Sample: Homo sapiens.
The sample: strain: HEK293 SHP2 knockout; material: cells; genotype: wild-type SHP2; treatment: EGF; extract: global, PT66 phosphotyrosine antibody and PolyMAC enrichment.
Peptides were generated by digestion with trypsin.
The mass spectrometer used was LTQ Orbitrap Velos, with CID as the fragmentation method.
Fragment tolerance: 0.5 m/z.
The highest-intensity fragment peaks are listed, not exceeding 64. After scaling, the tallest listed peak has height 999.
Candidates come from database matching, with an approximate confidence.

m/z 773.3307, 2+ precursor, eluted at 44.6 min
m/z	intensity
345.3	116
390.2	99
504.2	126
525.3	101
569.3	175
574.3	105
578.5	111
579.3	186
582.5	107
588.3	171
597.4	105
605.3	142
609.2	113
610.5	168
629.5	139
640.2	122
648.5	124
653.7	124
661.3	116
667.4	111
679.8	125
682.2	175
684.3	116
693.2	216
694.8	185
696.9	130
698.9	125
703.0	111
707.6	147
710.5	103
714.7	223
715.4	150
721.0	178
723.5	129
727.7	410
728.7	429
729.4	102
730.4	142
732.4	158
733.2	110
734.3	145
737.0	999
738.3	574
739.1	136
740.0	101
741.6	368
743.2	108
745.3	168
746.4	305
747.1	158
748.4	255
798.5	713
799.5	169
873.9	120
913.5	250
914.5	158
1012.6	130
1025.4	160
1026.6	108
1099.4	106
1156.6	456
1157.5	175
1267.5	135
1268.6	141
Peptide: M[Oxidation]LEGGEDPLY[Phospho]VAR
ID confidence: high
Close rivals: none
Precursor error: -7.3 ppm | Share of listed intensity explained: 25% | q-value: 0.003 | Source protein: ATPase WRNIP1 (WRNIP1, Q96S55) | Measured neutral mass: 1544.647 Da | Residues the ladder does not order: M1-E3, P8-L9, V11-R13
Assignments: {"345.3": "y3", "588.3": "y4", "798.5": "y6", "913.5": "y7", "1099.4": "y9", "1156.6": "y10", "390.2": "b3", "504.2": "b5", "748.4": "b7", "1268.6": "y11-NH3", "730.4": "b7-H2O", "799.5": "y6 isotope", "914.5": "y7 isotope", "1157.5": "y10 isotope"}